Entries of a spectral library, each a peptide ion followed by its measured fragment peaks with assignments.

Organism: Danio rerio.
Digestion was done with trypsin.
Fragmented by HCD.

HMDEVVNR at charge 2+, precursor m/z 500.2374
110.072; 10000 = immonium H
112.087; 184 = immonium R-NH3
136.076; 168
138.066; 399
148.087; 134
158.093; 208 = y1-NH3
175.119; 1056 = y1
176.082; 149
193.109; 3706
221.104; 112
227.213; 115
227.229; 231
239.114; 158
241.112; 729 = a2
245.077; 243 = int(DE)
252.081; 159
255.109; 168
269.107; 2013 = b2
272.136; 485 = y2-NH3
289.163; 229 = y2
344.146; 329 = int(DEV)
354.178; 143
366.124; 311 = b3-H2O
371.204; 251 = y3-NH3
376.118; 328 = int(MDE)
384.133; 287 = b3
388.231; 347 = y3
398.252; 157
443.214; 101 = int(DEVV)
475.187; 244 = int(MDEV)
487.300; 810 = y4
491.233; 249 = precursor-H2O++
491.728; 138 = precursor-NH3++
513.177; 336 = b4
527.294; 198
584.252; 134 = a5
598.331; 124 = y5-H2O
599.319; 129 = y5-NH3
612.244; 349 = b5
616.343; 1914 = y5
630.293; 130
652.383; 111
656.335; 150
711.315; 157 = b6
714.344; 295 = y6-NH3
725.358; 100
731.370; 5098 = y6
844.405; 154 = y7-H2O
845.385; 252 = y7-NH3
862.410; 5688 = y7
872.401; 246
P(correct): 0.99